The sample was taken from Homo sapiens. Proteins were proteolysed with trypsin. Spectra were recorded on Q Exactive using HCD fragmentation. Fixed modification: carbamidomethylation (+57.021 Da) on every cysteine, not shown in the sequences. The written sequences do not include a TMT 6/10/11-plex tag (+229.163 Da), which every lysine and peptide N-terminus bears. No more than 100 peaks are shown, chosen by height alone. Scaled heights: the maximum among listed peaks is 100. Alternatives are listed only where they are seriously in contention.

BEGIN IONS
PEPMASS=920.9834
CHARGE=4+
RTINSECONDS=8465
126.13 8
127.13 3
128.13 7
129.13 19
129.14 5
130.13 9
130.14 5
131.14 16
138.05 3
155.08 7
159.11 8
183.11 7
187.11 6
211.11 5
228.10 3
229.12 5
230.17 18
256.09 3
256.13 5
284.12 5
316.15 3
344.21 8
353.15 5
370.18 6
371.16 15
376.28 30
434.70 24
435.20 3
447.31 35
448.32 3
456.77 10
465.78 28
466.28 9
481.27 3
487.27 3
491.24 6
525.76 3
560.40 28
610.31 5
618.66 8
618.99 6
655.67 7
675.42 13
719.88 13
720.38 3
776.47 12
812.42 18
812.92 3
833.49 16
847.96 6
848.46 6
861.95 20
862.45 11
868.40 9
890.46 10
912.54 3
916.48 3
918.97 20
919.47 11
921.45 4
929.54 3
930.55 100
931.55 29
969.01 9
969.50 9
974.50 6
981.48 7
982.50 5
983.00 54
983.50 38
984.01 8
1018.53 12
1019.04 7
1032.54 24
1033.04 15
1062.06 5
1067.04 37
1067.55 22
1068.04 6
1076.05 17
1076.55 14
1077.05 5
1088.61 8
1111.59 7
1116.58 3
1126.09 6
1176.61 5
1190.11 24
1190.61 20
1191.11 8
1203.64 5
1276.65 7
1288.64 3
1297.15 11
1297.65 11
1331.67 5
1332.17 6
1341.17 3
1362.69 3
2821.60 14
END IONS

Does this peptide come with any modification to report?
No, none.

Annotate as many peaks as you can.
376.28: y1 +K | 447.31: y2 +A | 560.40: y3 +L | 675.42: y4 +D | 776.47: y5 +T | 833.49: y6 +G | 930.55: y7 +P | 465.78: y7^2+ | 1088.61: y9 +SA | 1203.64: y10 +D | 344.21: b1 +N | 481.27: b2 +H | 610.31: b3 +E | 370.18: b4^2+ +E | 868.40: b5 +E | 434.70: b5^2+ | 981.48: b6 +I | 491.24: b6^2+ | 719.88: b10^2+ | 812.42: b12^2+ +GQ | 861.95: b13^2+ +V | 890.46: b14^2+ +G | 918.97: b15^2+ +G | 983.00: b16^2+ +Q | 655.67: b16^3+ | 1032.54: b17^2+ +V | 1076.05: b18^2+ +S | 1190.11: b20^2+ +VE | 1297.15: b22^2+ +VD | 912.54: y7-H2O | 456.77: y7-H2O^2+ | 525.76: b7-H2O^2+ | 974.50: b16-NH3^2+ | 1067.04: b18-H2O^2+ | 1116.58: b19-H2O^2+ | 1288.64: b22-NH3^2+ | 1331.67: b23-H2O^2+ | 916.48: parent-H2O^4+ | 155.08: int. PG | 159.11: int. VS-CO | 187.11: int. VS | 211.11: int. VE-H2O | 229.12: int. VE | 256.13: int. SAP | 316.15: int. SVE | 371.16: int. DSAP | 230.17: cleaved tag | 126.13: reporter ion | 127.13: reporter ion | 128.13: reporter ion | 129.13: reporter ion | 129.14: reporter ion | 130.13: reporter ion | 130.14: reporter ion | 131.14: reporter ion | 435.20: b5^2+ M+1 | 448.32: y2 M+1 | 466.28: y7^2+ M+1 | 720.38: b10^2+ M+1 | 812.92: b12^2+ M+1 | 862.45: b13^2+ M+1 | 919.47: b15^2+ M+1 | 931.55: y7 M+1 | 983.50: b16^2+ M+1 | 984.01: b16^2+ M+2 | 1033.04: b17^2+ M+1 | 1067.55: b18-H2O^2+ M+1 | 1068.04: b18-H2O^2+ M+2 | 1076.55: b18^2+ M+1 | 1077.05: b18^2+ M+2 | 1190.61: b20^2+ M+1 | 1191.11: b20^2+ M+2 | 1297.65: b22^2+ M+1 | 1332.17: b23-H2O^2+ M+1

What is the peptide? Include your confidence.
NHEEEISTLRGQVGGQVSVEVDSAPGTDLAK (confident, 99%)